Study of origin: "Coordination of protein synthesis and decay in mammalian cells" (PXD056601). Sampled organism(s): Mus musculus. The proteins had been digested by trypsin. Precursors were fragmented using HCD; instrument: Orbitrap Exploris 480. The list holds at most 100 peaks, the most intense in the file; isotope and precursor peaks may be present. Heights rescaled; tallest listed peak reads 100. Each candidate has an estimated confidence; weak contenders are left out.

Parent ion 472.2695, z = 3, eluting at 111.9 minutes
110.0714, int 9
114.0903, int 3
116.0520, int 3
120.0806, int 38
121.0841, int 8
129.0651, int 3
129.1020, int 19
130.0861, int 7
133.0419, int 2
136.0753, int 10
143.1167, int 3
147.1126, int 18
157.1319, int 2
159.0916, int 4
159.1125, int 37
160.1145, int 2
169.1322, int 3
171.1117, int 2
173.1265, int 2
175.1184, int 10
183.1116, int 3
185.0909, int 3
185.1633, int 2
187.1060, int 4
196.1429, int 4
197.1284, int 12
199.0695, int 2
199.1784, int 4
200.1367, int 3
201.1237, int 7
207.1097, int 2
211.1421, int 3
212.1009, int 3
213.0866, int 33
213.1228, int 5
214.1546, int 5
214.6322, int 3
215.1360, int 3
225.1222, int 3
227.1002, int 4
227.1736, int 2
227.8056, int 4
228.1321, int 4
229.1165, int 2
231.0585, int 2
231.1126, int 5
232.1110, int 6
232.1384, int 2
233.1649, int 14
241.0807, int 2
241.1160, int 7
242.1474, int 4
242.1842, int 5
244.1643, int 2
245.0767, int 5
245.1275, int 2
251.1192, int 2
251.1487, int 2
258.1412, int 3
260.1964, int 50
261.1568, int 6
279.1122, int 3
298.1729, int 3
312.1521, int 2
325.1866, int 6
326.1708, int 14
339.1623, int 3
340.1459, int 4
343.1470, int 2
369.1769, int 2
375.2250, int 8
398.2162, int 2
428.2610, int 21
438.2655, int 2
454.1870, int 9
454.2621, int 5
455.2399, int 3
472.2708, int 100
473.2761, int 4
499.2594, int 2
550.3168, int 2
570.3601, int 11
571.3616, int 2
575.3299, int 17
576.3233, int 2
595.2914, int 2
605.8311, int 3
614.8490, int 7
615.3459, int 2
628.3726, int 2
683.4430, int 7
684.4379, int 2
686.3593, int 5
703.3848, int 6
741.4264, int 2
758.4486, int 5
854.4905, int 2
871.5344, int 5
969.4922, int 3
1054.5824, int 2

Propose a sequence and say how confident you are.
SVEDLLDRINLK [near certain, 99%]

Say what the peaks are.
260.1964 (y2); 159.1125 (a2); 129.1020 (y1-H2O); 147.1126 (y1); 130.0861 (y1-NH3); 614.8490 (y10(2+)); 871.5344 (y7); 758.4486 (y6); 242.1842 (y2-H2O); 187.1060 (b2); 741.4264 (y6-NH3); 244.1643 (y4(2+)); 615.3459 (y10(2+) 13C); 160.1145 (a2 13C); 499.2594 (DRIN internal)

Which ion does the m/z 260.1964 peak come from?
The peak at m/z 260.1964 is y2: the last 2 residues (LK), charge 1+.

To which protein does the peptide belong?
SAM and SH3 domain-containing protein 1 (Sash1, P59808), residues 630 to 641.